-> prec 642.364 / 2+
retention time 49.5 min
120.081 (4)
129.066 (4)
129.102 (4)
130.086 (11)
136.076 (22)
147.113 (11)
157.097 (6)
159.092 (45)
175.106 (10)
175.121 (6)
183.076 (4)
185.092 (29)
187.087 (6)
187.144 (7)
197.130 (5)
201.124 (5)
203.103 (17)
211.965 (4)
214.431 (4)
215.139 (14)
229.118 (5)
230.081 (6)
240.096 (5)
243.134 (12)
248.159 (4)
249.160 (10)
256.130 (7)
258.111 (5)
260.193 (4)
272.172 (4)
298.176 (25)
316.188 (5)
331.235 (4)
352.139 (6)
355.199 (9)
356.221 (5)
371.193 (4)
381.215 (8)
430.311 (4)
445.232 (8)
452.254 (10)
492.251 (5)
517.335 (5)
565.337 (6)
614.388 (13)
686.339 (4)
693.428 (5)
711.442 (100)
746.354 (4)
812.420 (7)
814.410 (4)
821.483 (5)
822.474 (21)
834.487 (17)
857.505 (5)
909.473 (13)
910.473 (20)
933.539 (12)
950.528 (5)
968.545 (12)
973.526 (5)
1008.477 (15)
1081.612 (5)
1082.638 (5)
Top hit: TTLEQPPSVALK
Confidence: very strong, 99%
Competing matches: nothing close
Elemental formula: C57H98N14O19
Calculated mass: 1282.7133 Da
Intensity explained: 59%
Bonds covered: 9 of 11
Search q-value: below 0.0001
Source protein: Nuclear factor of activated T-cells, cytoplasmic 1 (NFATC1, O95644)
Species: Homo sapiens
Stretches of unproven order: S8-V9
Peak annotations: {"147.113": "y1+", "260.193": "y2+", "331.235": "y3+", "517.335": "y5+", "614.388": "y6+", "711.442": "y7+", "356.221": "y7++", "968.545": "y9+", "1081.612": "y10+", "203.103": "b2+", "316.188": "b3+", "445.232": "b4+", "129.102": "y1-H2O+", "130.086": "y1-NH3+", "693.428": "y7-H2O+", "821.483": "y8-H2O+", "822.474": "y8-NH3+", "950.528": "y9-H2O+", "185.092": "b2-H2O+", "298.176": "b3-H2O+", "175.106": "a2+", "187.144": "TL-CO internal", "197.130": "TL-H2O internal", "215.139": "TL internal", "240.096": "EQ-H2O internal", "243.134": "LE internal", "258.111": "EQ internal", "355.199": "PSVA internal", "371.193": "LEQ internal", "381.215": "PPSV internal", "452.254": "PPSVA internal", "565.337": "PPSVAL internal"}

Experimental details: The sample was sourced from Homo sapiens. Conditions of this sample: strain: OSU-CLL; material: cells; treatment: alkyne-tagged analog 19; time: 2 h; extract: click-chemistry biotin azide streptavidin pull-down, tryptic digest. The proteins had been digested by trypsin. Which instrument and fragmentation? Orbitrap Fusion Lumos and HCD.